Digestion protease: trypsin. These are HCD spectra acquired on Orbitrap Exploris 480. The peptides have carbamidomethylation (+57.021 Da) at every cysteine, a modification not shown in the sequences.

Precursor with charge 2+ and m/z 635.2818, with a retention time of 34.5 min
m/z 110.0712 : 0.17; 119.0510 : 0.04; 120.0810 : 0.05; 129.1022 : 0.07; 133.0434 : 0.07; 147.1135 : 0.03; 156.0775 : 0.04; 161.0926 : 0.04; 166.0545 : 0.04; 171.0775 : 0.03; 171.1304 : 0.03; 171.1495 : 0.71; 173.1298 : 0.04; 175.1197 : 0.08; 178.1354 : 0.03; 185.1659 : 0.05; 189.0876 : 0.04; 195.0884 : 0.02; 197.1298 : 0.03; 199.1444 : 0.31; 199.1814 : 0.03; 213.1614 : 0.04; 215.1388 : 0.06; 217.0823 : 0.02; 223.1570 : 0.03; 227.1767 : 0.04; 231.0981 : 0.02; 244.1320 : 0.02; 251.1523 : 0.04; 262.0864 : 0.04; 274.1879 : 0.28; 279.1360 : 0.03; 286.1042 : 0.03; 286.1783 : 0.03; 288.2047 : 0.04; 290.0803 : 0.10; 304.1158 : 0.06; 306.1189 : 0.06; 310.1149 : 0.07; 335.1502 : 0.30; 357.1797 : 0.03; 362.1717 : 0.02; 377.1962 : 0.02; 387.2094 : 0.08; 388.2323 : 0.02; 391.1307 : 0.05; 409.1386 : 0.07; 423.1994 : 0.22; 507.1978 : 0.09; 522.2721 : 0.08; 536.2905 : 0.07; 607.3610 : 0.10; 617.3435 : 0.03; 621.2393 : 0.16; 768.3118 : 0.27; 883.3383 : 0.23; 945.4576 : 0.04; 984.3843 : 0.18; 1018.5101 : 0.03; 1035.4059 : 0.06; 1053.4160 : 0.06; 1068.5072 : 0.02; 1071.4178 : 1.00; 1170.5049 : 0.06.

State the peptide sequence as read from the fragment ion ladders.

With a charge of 2+, the precursor at m/z 635.2818 amounts to 1268.549 Da as a neutral molecule.

y series (read from the C-terminus; start 19.018, water plus a proton):
y1 175.1197: +156.1019 = R
y2 335.1502: +160.0305 = C(+57.02)
y4 507.1978: +172.0476 = possibly D + G
y5 621.2393: +114.0415 = N
y6 768.3118: +147.0725 = F
y7 883.3383: +115.0265 = D
y8 984.3843: +101.0460 = T
y9 1071.4178: +87.0335 = S
Intact peptide (MH+) less the final y ion: 198.14 = a gap consistent with V + V

b fragments, read from the N-terminus, starting with one proton (1.007):
b2 199.1444: +198.1371 = a gap consistent with V + V
b3 286.1783: +87.0339 = S

Partial sequence: <198.1371>STDFN<172.0476>CR.

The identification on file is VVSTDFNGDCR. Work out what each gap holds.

198.1371: VV, 198.137 by calculation
172.0476: GD, 172.048 by calculation
The peptide's calculated mass is 1268.546 Da.

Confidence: confident
Ion assignments:
mz,ion
1071.42,y9
171.15,a2
199.14,b2
335.15,y2
768.31,y6
883.34,y7
984.38,y8
621.24,y5
507.20,y4
175.12,y1
133.04,immonium C(cam)
1053.42,y9-H2O
304.12,int(STD)
120.08,immonium F
189.09,int(ST)
161.09,int(ST-CO)
286.10,int(STD-H2O)
171.08,int(ST-H2O)
286.18,b3
217.08,int(TD)